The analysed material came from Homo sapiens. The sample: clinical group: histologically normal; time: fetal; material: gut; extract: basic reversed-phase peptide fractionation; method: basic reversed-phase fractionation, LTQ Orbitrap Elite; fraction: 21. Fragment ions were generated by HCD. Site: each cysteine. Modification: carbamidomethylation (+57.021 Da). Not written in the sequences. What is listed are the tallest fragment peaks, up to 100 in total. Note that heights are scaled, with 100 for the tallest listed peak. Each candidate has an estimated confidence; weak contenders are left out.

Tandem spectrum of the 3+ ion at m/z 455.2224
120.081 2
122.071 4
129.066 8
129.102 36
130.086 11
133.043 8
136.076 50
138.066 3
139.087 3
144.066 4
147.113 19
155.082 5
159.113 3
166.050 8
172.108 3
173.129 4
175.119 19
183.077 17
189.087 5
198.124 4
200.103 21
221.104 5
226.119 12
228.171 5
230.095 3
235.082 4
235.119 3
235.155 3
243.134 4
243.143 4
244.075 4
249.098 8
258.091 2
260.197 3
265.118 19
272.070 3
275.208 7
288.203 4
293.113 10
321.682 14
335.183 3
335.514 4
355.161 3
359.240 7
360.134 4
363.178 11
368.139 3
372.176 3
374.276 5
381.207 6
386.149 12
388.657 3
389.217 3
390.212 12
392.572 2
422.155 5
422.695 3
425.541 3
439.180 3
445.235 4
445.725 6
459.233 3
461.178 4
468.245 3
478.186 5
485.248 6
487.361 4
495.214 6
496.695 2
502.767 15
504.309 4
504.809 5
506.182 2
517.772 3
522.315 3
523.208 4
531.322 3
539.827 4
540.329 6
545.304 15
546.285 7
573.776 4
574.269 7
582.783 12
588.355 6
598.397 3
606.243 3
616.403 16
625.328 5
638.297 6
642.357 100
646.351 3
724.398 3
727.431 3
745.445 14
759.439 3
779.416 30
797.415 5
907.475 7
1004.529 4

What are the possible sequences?
AQCPQHPGEALR (high)

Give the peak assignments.
  175.119 y1
  288.203 y2
  359.240 y3
  545.304 y5
  642.357 y6
  321.682 y6^2
  779.416 y7
  390.212 y7^2
  907.475 y8
  1004.529 y9
  502.767 y9^2
  335.514 y9^3
  582.783 y10^2
  200.103 b2
  360.134 b3
  625.328 y6-NH3
  381.207 y7-H2O^2
  445.235 y8-H2O^2
  445.725 y8-NH3^2
  573.776 y10-H2O^2
  574.269 y10-NH3^2
  638.297 y11-NH3^2
  183.077 b2-NH3
  439.180 b4-H2O
  172.108 a2
  155.082 int. PG
  198.124 int. PQ-CO
  226.119 int. PQ
  230.095 int. CP-CO
  235.119 int. HP
  258.091 int. CP
  355.161 int. PGEA
  363.178 int. PQH
  386.149 int. QCP
  468.245 int. PGEAL
  523.208 int. CPQH
  133.043 C(cam) immonium